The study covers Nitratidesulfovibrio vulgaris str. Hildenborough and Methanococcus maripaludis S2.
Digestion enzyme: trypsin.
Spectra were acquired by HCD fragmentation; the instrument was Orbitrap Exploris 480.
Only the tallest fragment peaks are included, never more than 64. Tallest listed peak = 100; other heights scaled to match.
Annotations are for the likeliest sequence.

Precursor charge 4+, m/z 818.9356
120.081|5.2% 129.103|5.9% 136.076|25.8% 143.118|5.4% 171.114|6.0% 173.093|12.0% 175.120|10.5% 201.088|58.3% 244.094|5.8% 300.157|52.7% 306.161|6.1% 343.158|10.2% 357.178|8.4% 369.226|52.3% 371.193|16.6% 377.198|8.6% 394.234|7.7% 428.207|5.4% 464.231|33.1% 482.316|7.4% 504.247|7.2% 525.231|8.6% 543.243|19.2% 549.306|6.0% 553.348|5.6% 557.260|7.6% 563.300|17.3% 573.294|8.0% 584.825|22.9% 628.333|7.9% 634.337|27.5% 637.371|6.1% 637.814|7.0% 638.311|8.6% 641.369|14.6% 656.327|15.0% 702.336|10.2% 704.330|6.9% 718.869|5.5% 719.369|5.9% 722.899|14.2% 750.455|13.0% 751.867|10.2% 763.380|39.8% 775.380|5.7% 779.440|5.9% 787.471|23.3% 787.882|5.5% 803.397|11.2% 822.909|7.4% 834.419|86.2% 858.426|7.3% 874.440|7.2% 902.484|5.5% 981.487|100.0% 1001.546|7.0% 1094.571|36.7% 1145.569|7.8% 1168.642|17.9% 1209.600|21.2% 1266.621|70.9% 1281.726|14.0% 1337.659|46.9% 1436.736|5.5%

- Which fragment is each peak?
  175.120 y1
369.226 y3
482.316 y4
553.348 y5
394.234 y7++
902.484 y8
1145.569 y11
573.294 y11++
637.814 y12++
702.336 y13++
751.867 y14++
822.909 y16++
858.426 y17++
637.371 b6
750.455 b7
549.306 b10++
1168.642 b11
584.825 b11++
1281.726 b12
641.369 b12++
722.899 b13++
779.440 b14++
244.094 int(EGG)
300.157 int(AVE)
371.193 int(AAVE)
136.076 imm Y
638.311 y12++ 13C

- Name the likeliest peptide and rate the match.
  TSVVHIIPSYALYLAAAVEEGGEDPHALPPR [99%]